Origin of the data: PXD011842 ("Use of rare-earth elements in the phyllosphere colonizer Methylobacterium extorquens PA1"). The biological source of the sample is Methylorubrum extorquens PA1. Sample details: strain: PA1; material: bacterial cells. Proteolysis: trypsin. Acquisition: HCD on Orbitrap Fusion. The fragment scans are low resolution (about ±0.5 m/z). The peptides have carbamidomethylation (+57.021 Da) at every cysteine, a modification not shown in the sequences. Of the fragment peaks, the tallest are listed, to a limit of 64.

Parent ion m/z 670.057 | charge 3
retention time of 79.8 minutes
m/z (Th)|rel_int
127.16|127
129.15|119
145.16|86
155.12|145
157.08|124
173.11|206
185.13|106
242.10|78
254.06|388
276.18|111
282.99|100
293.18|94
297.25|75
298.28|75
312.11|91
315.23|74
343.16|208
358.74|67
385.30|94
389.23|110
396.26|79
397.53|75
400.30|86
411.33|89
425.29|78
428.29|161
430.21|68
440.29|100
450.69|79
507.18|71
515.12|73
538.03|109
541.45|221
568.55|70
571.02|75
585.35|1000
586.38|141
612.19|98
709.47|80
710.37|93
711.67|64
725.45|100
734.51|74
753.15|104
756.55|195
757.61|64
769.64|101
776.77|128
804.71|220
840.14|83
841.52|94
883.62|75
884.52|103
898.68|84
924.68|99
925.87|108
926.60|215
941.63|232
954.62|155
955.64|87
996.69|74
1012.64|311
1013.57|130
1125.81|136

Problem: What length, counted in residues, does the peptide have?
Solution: 20 residues.

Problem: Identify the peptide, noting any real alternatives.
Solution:
1) ATVAAGDLALIAGQK[+43.0058]PVITR [highly likely]

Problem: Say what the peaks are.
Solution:
* 276.18 = y(2)
* 389.23 = y(3)
* 585.35 = y(5)
* 293.18 = y(5)²⁺
* 756.55 = y(6)
* 884.52 = y(7)
* 941.63 = y(8)
* 1012.64 = y(9)
* 1125.81 = y(10)
* 769.64 = y(14)²⁺
* 173.11 = b(2)
* 343.16 = b(4)
* 883.62 = b(10)
* 996.69 = b(11)
* 155.12 = b(2)-H2O
* 254.06 = b(3)-H2O
* 396.26 = b(5)-H2O
* 145.16 = a(2)
* 315.23 = a(4)
* 757.61 = y(6) isotope
* 1013.57 = y(9) isotope

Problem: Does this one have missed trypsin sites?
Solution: Count: 0.

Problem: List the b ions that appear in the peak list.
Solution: b2, b4, b10 and b11.